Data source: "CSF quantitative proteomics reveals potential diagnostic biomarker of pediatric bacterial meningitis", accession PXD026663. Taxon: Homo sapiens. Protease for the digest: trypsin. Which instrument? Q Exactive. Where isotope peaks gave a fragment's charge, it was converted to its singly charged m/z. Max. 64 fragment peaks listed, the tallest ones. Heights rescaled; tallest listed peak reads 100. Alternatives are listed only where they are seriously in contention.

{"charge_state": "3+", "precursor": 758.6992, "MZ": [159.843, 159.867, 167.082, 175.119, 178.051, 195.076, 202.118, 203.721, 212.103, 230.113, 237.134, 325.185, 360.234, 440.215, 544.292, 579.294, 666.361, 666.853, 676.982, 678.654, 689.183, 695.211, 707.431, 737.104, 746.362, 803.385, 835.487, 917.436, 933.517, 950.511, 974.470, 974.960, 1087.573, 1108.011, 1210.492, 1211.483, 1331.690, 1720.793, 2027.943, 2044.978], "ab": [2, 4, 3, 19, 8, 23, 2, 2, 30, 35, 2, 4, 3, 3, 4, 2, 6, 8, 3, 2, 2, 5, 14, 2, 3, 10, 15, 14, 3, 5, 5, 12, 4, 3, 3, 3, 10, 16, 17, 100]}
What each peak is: y1 +R at 175.119, y2 +K[+57.0215] at 360.234, y5 +PHL at 707.431, y6 +Q at 835.487, y7 +D at 950.511, y8 +H at 1087.573, y8++ at 544.292, y10 +PF at 1331.690, y10++ at 666.361, y11++ +C[+57.0215] at 746.362, y12++ +N at 803.385, y13 +D at 1720.793, y14++ +L at 917.436, y15++ +N at 974.470, y16 +P at 2044.978, b2 +TQ at 230.113, y16-NH3 at 2027.943, b2-H2O at 212.103, a2 at 202.118, internal-PNL at 325.185, internal-PNLD at 440.215
Candidate sequences:
- TQPNLDNC[+57.0215]PFHDQPHLK[+57.0215]R (confidence 80%)
- TQPNLDNC[+57.0215]PFHDQPH[+57.0215]LKR (confidence 10%)
Localization is not certain.
Species: Homo sapiens
Measured neutral mass: 2273.076 Da